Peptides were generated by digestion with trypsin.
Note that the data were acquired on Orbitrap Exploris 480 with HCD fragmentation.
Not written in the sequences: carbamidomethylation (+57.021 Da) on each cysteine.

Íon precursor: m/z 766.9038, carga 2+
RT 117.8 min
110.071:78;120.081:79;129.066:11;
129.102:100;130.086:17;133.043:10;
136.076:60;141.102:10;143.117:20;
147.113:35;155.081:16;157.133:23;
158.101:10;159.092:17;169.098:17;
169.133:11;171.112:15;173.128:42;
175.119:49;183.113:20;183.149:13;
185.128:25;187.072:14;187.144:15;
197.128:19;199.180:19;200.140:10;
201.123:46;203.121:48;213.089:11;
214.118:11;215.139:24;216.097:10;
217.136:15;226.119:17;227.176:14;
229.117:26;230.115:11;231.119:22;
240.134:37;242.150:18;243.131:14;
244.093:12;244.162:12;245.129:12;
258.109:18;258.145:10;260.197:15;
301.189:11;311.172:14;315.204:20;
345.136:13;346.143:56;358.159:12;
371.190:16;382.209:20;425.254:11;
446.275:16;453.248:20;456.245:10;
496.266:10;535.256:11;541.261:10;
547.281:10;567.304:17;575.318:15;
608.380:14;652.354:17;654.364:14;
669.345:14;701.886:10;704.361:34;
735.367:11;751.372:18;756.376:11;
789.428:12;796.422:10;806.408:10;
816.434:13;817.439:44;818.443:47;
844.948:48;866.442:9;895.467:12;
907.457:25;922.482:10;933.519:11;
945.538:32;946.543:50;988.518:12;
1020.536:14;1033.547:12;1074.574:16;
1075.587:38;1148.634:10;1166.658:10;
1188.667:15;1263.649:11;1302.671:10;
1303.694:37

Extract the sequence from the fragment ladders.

The neutral mass is 1531.793 Da for the 2+ precursor at m/z 766.9038.

y ions: C-terminus first, starting mass water plus a proton (19.018):
y1 175.119: +156.101 = R
y 446.275: +271.156 = a gap that this step does not resolve
y 575.318: +129.043 = E
y 704.361: +129.043 = E
y 817.439: +113.078 = L/I
y 945.538: +128.099 = K
y 1074.574: +129.036 = E
y 1302.671: +228.097 = tentatively D + L/I, or E + V, or M + P, or N + N, order unknown
MH+ - last y ion: 230.13 = a gap that this step does not resolve

In the b series, reading runs from the N-terminus and begins at a proton (1.007):
b2 231.119: +230.112 = tentatively M + V, order unknown
b3 346.143: +115.024 = D

Joining the ladders at b 346.143 and y 1074.574: 113.09 = L/I

Putting the steps together: {230.112}DLEKLEE{271.156}R. This is not a full sequence. Read L as L or I.

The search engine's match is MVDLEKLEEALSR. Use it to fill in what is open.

230.112 Da is MV, whose residues add up to 230.109.
271.156 Da is ALS, whose residues add up to 271.153.
Total: 1531.792 Da calculated, 1531.793 Da from the precursor.

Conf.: firm
Peak identities: b3 = 346.143, y1 = 175.119, a2 = 203.121, y7 = 817.439, y6 = 704.361, y8 = 945.538, b2 = 231.119, y9 = 1074.574, y4 = 446.275, y5 = 575.318, y2-NH3 = 245.129, b9-H2O++ = 535.256, y11 = 1302.671